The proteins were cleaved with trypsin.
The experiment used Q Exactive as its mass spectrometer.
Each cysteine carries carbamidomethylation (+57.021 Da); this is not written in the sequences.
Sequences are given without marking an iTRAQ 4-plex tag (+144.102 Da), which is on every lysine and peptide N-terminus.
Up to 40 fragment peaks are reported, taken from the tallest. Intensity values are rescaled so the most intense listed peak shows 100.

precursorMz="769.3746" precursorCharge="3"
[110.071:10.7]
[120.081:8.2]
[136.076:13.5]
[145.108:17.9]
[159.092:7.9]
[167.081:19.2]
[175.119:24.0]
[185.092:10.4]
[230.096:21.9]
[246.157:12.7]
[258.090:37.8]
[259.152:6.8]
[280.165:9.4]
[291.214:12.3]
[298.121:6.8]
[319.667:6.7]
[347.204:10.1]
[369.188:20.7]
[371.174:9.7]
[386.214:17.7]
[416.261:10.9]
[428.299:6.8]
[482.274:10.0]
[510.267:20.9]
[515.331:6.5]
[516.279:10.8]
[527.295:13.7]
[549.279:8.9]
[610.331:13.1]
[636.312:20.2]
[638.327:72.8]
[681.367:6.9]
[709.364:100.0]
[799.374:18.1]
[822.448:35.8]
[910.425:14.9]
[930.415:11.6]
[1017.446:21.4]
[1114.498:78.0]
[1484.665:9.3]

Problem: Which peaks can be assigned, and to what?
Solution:
mz,ion
136.076,imm. Y
145.108,tag ion
167.081,int PS-H2O
175.119,y1
185.092,int PS
230.096,int PC-CO
246.157,b1
258.090,int PC
347.204,b2
369.188,y3-NH3
371.174,int LPC
386.214,y3
482.274,a3
510.267,b3
549.279,y4
610.331,a4
636.312,y5
638.327,b4
681.367,a5
709.364,b5
799.374,y6
822.448,b6
930.415,y7
1017.446,y8
1114.498,y9
1484.665,y12

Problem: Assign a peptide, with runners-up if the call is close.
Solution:
  TTYQALPCLPSMYSYPNR | 0.99

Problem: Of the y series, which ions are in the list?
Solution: y1, y3, y4, y5, y6, y7, y8, y9 and y12.

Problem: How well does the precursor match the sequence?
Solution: The calculated m/z equals 769.3737; accordingly, the error equals +1.2 ppm.